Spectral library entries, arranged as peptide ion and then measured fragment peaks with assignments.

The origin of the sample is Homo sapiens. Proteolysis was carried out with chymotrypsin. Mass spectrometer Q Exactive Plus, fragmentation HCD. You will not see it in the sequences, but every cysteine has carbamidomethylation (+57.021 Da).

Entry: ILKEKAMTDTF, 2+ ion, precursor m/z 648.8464
101.071 8
102.055 6 E immonium
110.071 16
120.081 38 F immonium
129.102 100
136.076 6
166.086 39 y1
173.129 5
189.087 9 internal-TD-CO
199.180 76 a2
210.025 17
217.082 15 internal-TD
227.175 26 b2
228.098 10
230.115 8
231.096 8
240.134 8
242.186 9 internal-LK
249.123 7 y2-H2O
267.134 37 y2
318.129 5 internal-TDT
444.216 6
453.224 5
484.312 9 b4
509.769 6
515.784 11 b9++
526.755 7 y9-H2O++
535.762 22 y9++
552.305 5
557.304 6 b10-H2O++
564.299 5
566.306 9 b10++
576.306 9
583.299 6 y10-H2O++
588.319 7
592.298 11 y10++
620.322 6
639.331 5
639.829 12
640.358 5
689.362 5
692.403 6
693.393 7
750.407 12
791.456 5
792.469 6
804.390 16
813.383 9 y7
814.492 8 b7
887.426 7
905.440 20
915.536 7 b8
917.478 7
920.499 5
921.512 6
924.413 8 y8-H2O
942.421 20 y8
1018.520 9
1030.562 13 b9
1050.546 5
1052.506 9 y9-H2O
1070.518 45 y9
1131.591 6
1183.596 8 y10
Posterior probability: 99%

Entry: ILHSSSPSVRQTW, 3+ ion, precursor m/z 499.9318
110.071 80 H immonium
120.081 44
127.087 69
129.102 73
130.065 11
132.102 15
136.076 20
146.060 9
155.081 49
156.076 22
157.097 11
159.091 44 W immonium
166.086 17
182.081 13
187.108 23
188.070 100
199.180 17 a2
205.097 36 y1
210.025 16
212.020 11
225.098 17
229.154 37
251.150 11
326.117 9
364.235 28 b3
421.248 16
421.748 50
423.230 11
437.232 15 y7++
450.260 16
471.756 12
483.740 11
485.778 15
490.744 57
512.248 11
518.245 11
520.277 10
525.257 14
534.266 15
566.751 9
575.754 10
585.806 13
589.305 9
590.304 33 y4
591.299 11
597.333 10 a6
607.321 26 b6-H2O
610.299 14
612.354 9
617.276 12
618.382 34
625.332 27 b6
642.348 12
643.391 12
647.347 9 b12++
689.373 29 y5
714.361 12
744.434 11
745.437 15
748.399 10
776.403 34 y6
845.453 86
899.506 19
930.470 9
Posterior probability: 99%